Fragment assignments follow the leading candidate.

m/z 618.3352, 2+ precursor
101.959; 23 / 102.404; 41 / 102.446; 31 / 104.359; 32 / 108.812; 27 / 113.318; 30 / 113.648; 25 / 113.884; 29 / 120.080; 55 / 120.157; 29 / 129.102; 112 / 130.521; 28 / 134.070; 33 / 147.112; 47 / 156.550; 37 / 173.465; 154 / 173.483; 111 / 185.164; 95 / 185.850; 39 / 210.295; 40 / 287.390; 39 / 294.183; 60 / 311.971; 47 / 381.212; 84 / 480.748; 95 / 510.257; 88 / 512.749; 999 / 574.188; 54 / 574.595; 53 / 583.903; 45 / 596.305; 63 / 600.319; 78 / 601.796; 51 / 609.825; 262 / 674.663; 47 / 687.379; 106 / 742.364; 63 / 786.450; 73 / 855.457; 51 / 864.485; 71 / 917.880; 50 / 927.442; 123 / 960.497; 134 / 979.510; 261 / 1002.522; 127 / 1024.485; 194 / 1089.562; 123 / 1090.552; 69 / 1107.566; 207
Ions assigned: precursor-NH3 2+ = 609.825 | y8 = 979.510 | y9 = 1107.566 | b9 = 1089.562 | y1-H2O = 129.102 | y4 = 510.257 | y3 = 381.212 | y7 = 864.485 | y9-NH3 = 1090.552 | b5-NH3 = 596.305 | y2 = 294.183 | Imm-F = 120.080 | b7 = 855.457 | y1 = 147.112
Leading candidate: KQDQLIESFK
Probability correct: 99%
Close rivals: none close
Modified residues: none | Bond coverage: 7 of 9 | From protein: Nucleolar protein 58 (nop58, B6JWG8) | Protein's organism: Schizosaccharomyces japonicus | Residues whose order the peaks leave open: Q4-I6

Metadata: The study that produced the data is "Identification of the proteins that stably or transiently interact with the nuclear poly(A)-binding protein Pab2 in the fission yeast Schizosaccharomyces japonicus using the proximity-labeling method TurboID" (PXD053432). Sample organism: Schizosaccharomyces japonicus. Cells lysed in RIPA buffer; biotinylated proteins captured on streptavidin beads, trypsin-digested, desalted on SOLAµ plates; label-free nanoLC-MS/MS (Easy-nLC 1200, 60-min C18 gradient) on Orbitrap Fusion; MaxQuant search. Conditions of this sample: material: vegetative cells; genotype: parental strain (untagged); treatment: no bait (parental control); extract: streptavidin enrichment of biotinylated proteins. Protease used: trypsin. Spectra from Orbitrap Fusion, fragmentation method HCD.